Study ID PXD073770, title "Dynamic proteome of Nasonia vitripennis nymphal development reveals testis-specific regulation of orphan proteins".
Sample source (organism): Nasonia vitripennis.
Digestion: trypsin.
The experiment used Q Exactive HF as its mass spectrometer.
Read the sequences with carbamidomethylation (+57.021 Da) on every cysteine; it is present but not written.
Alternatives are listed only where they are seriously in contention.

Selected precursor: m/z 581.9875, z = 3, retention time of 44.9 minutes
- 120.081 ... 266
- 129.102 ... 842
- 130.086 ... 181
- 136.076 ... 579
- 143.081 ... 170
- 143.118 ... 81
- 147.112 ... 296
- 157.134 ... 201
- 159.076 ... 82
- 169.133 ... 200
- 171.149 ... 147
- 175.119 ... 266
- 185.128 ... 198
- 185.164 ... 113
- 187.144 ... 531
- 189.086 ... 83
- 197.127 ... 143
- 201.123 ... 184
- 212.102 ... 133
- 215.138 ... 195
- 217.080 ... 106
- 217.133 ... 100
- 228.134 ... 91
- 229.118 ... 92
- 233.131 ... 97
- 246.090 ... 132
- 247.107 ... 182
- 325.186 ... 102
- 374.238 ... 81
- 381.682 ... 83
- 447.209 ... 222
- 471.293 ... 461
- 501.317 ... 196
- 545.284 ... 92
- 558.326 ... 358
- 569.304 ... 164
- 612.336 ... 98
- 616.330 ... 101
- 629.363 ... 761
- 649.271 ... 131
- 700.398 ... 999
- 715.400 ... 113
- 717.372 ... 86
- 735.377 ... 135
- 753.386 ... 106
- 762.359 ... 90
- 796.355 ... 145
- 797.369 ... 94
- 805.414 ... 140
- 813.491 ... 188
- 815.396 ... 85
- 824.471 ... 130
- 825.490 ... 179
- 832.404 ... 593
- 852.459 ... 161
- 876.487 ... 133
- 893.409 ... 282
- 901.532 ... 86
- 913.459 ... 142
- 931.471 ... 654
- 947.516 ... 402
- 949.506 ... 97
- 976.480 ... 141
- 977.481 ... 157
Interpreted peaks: 700.398 y7 | 129.102 y1-H2O | 629.363 y6 | 931.471 b9 | 832.404 b8 | 471.293 y4 | 558.326 y5 | 147.112 y1 | 813.491 y8 | 130.086 y1-NH3 | 913.459 b9-H2O | 217.080 b2 | 325.186 internal PNL | 612.336 y6-NH3 | 545.284 b5 | 717.372 b7 | 189.086 a2 | 374.238 y3
Ranking:
1) SETKVTADVIAASPNLK | almost certain, 99%
Formula: C75H130N20O27 | Monoisotopic mass: 1742.9414 Da | Precursor mass error: -0.4 ppm | Bonds covered: 11 of 16 | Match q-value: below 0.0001